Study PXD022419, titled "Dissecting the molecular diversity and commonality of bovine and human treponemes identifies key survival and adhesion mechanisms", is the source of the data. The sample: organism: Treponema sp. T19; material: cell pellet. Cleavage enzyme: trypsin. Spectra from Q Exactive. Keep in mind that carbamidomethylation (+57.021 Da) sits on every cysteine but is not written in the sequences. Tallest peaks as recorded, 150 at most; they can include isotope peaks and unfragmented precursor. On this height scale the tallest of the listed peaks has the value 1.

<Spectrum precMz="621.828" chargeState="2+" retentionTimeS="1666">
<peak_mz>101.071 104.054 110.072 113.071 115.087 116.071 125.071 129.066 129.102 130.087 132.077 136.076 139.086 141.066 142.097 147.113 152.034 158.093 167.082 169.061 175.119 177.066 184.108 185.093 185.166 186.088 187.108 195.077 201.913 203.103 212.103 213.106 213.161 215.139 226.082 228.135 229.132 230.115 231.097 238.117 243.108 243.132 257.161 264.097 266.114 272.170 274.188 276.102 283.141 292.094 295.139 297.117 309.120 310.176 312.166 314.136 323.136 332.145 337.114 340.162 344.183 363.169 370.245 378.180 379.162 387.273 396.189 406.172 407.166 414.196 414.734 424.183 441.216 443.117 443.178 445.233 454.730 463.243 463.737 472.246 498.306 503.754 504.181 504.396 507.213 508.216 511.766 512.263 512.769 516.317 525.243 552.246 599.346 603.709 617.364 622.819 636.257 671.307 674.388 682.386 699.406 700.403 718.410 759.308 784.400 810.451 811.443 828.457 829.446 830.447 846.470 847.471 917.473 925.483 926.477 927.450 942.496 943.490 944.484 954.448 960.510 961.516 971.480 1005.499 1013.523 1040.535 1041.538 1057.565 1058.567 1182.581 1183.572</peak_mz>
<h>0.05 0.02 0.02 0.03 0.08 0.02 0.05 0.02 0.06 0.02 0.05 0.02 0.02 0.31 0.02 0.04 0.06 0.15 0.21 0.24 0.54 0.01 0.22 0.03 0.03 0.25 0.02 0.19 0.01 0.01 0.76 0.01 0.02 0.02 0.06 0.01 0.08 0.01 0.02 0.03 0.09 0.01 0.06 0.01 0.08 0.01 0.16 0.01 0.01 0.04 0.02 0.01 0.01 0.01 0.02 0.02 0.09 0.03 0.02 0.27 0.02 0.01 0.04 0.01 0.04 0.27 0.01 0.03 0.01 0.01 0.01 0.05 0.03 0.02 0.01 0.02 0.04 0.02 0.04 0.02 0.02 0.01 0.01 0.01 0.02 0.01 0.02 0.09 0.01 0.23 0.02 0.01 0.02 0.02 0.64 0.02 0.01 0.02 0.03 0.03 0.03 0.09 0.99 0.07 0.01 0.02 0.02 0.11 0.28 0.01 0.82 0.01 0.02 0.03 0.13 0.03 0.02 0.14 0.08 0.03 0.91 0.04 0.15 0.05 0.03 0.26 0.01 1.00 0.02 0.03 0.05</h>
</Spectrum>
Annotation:
y1	175.12
y2	274.19
y3	387.27
y4	516.32
y5	617.36
y6	718.41
y7	846.47
y8	960.51
y9	1057.57
b2	186.09
b3	283.14
b5	525.24
y2-NH3	257.16
y3-NH3	370.25
y4-H2O	498.31
y6-H2O	700.40
y7-H2O	828.46
y7-NH3	829.45
y7-H2O++	414.73
y8-H2O	942.50
y8-NH3	943.49
y8-NH3++	472.25
y9-NH3	1040.54
b2-NH3	169.06
b3-NH3	266.11
a2	158.09
internal NP-CO	184.11
internal TT-H2O	185.09
internal LV-CO	185.17
internal TT	203.10
internal NP	212.10
internal LV	213.16
internal EL-CO	215.14
internal QT	230.12
internal TE	231.10
internal NQ	243.11
internal EL	243.13
internal TTE-H2O	314.14
internal TTE	332.15
internal PNQ	340.16
internal TEL	344.18
internal TTEL	445.23
immonium Q	101.07
internal NP iso1	213.11
y7-NH3 iso1	830.45
y7 iso1	847.47
y8 iso1	961.52
y9-NH3 iso1	1041.54
y9 iso1	1058.57
Rank 1: ANPNQTTELVR
Match probability: 0.99
Other contenders: -
Mods: none
Cleavages seen: 9 of 10
Source protein: Aspartyl/glutamyl-tRNA(Asn/Gln) amidotransferase subunit B (gatB, A0AA87TEE4)
Residues: 475-485
Order not fixed by the main ion series: A1-N2